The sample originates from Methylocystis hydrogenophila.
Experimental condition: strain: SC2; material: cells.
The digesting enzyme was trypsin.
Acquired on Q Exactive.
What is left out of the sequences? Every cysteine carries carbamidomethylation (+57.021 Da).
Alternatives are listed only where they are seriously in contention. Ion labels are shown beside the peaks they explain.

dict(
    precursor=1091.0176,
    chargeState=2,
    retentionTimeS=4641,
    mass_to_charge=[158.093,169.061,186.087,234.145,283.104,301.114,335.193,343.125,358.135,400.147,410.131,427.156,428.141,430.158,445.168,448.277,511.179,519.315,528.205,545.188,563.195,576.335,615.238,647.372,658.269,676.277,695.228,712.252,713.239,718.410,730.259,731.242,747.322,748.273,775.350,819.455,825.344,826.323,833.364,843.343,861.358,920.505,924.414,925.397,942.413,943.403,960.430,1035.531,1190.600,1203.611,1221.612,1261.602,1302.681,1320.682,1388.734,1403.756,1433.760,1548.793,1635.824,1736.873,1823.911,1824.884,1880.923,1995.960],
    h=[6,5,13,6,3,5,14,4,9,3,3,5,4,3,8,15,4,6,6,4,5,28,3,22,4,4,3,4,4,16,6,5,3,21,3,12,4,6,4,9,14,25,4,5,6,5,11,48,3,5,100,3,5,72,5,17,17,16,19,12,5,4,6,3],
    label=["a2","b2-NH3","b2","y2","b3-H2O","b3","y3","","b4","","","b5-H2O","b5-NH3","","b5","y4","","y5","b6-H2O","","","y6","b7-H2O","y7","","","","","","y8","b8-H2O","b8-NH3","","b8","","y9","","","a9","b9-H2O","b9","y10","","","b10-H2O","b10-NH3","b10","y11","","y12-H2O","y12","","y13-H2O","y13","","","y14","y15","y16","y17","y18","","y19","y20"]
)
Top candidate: NADGSTSDIVWDTTAAGALTSK
Estimated confidence: 99%
Formula: C91H145N25O37; Error: -1.2 ppm; Bonds covered: 19 of 21; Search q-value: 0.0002; Source protein: DUF4214 domain-containing protein (EHO51_00090, A0A3G8M069); Residues: 1699-1720; Observed mass: 2180.021 Da; Residues the ladder does not order: N1-A2, S21-K22